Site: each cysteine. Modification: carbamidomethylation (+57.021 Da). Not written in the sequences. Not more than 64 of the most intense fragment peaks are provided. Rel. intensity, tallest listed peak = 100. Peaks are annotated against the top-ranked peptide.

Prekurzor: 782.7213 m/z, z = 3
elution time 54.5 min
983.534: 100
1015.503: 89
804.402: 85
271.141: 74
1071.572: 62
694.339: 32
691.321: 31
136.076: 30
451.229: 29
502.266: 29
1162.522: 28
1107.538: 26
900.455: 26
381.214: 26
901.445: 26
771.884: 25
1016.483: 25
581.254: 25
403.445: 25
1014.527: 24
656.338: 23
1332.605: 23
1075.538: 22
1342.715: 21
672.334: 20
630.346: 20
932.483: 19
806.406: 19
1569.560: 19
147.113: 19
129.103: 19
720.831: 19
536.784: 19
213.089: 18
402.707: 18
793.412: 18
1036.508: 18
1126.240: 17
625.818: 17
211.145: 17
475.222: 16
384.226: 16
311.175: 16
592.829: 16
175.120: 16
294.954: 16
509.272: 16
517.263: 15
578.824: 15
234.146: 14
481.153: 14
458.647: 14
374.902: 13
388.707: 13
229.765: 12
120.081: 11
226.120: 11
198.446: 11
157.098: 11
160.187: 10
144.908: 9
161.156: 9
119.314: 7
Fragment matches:
147.113,y1 +K
234.146,y2 +S
381.214,y3 +F
509.272,y4 +Q
672.334,y5 +Y
900.455,y7 +DI
1162.522,y9 +M(ox)D
1332.605,y11 +GL
771.884,y13 2+ +PL
311.175,b4
691.321,b7 +HQD
804.402,b8 +L
402.707,b8 2+
901.445,b9 +P
451.229,b9 2+
1014.527,b10 +L
1071.572,b11 +G
592.829,b12 2+ +L
129.103,y1-H2O
120.081,immonium F
136.076,immonium Y
Best match: PGGVHQDLPLGLM(ox)DDIYQFSK 99%
Mods: oxidation on M13
Calculated monoisotopic mass: 2345.1362 Da
Intensity explained: 37%
Bond coverage: 13 of 20
Protein: NADH dehydrogenase [ubiquinone] iron-sulfur protein 2, mitochondrial (NDUFS2, O75306)
Position in protein: 229-249
Order taken from the database: P1-V4, H5-D7, M13-D14, D15-I16

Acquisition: Sample source (organism): Homo sapiens. The proteins had been digested by trypsin. How were the ions fragmented? By HCD.